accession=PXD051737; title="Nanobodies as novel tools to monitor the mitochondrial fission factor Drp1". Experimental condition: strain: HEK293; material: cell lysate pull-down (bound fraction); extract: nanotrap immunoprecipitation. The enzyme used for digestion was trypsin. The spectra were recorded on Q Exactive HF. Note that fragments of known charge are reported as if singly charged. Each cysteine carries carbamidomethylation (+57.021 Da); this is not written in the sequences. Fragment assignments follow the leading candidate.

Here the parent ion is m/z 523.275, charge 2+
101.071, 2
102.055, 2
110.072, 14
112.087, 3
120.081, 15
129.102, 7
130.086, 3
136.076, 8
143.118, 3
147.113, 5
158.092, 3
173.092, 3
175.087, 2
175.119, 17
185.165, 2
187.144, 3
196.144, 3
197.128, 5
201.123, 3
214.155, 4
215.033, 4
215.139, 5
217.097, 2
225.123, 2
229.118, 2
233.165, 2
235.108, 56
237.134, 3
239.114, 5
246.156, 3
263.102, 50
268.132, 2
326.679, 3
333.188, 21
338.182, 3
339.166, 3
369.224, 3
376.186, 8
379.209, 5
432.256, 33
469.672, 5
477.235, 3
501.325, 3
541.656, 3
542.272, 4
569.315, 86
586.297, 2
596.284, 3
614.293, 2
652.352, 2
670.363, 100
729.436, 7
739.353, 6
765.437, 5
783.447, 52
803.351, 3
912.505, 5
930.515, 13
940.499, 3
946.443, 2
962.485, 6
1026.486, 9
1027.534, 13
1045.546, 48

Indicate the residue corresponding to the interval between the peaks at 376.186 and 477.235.
It works out to 101.049, which fits threonine (T) (residue mass 101.048).

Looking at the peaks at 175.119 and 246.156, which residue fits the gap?
A difference of 71.037 is observed; it matches alanine (A), residue mass 71.037.

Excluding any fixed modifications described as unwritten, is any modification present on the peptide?
None.

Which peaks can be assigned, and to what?
H immonium 110.072 | R-NH3 immonium 112.087 | F immonium 120.081 | y1-NH3 158.092 | y1 175.119 | int(LT-CO) 187.144 | int(LT-H2O) 197.128 | int(LT) 215.139 | a2 235.108 | int(HV) 237.134 | int(TH) 239.114 | y2 246.156 | b2 263.102 | y6-H2O++ 326.679 | y3 333.188 | int(THV) 338.182 | b3 376.186 | y4 432.256 | b4 477.235 | y5 569.315 | a5 586.297 | b5-H2O 596.284 | b5 614.293 | y6-H2O 652.352 | y6 670.363 | y7-H2O 765.437 | y7 783.447 | y8-H2O 912.505 | y8 930.515 | prec 1045.546

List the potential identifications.
DFLTHVSAR 0.99

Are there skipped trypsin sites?
No missed cleavages.

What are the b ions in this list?
b2, b3, b4 and b5.

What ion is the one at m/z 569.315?
For m/z 569.315, the assignment is y5: the last 5 residues (HVSAR), charge 1+.